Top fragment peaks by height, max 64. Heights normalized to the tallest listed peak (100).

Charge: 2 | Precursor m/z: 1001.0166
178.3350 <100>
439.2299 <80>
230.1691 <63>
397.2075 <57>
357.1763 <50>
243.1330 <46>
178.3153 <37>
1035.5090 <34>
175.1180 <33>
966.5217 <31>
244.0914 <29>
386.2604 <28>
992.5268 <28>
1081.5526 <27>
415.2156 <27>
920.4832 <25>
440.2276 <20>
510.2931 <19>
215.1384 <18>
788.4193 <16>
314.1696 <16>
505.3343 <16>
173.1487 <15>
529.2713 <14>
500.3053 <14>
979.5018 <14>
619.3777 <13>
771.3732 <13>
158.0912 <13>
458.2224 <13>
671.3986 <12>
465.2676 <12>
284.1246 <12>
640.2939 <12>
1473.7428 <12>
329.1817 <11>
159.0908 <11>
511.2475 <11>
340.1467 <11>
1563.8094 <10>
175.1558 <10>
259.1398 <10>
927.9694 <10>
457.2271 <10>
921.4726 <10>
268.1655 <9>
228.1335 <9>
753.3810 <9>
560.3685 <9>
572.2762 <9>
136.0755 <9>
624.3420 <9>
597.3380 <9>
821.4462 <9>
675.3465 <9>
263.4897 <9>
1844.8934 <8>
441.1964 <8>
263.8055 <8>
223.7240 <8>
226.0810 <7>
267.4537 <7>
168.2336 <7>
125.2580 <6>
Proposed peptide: FK(tmt)NWDDVLTVDYTR, very high, 99%
Modifications: a TMT 6/10/11-plex tag on K2; Theoretical neutral mass: 2000.0206 Da; Mass error: -1.0 ppm; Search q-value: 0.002; Organism: Homo sapiens; Precursor neutral mass: 2000.019 Da; Order not shown by the fragments: F1-K2, W4-D5, V7-D11, Y12-T13
Matched peaks:
136.0755  imm(Y)
158.0912  y1-NH3+
159.0908  imm(W)
175.1180  y1+
230.1691  intact tag
259.1398  y2-NH3+
439.2299  y3+
505.3343  b2+
619.3777  b3+
920.4832  b5+
966.5217  y8+
1035.5090  b6+
1081.5526  y9+

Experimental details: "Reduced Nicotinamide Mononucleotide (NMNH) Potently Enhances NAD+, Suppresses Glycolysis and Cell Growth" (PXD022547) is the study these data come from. The sample is from Homo sapiens. Recorded for this sample: material: cultured cells. enzyme=trypsin. Run on Orbitrap Fusion Lumos, fragmented with HCD.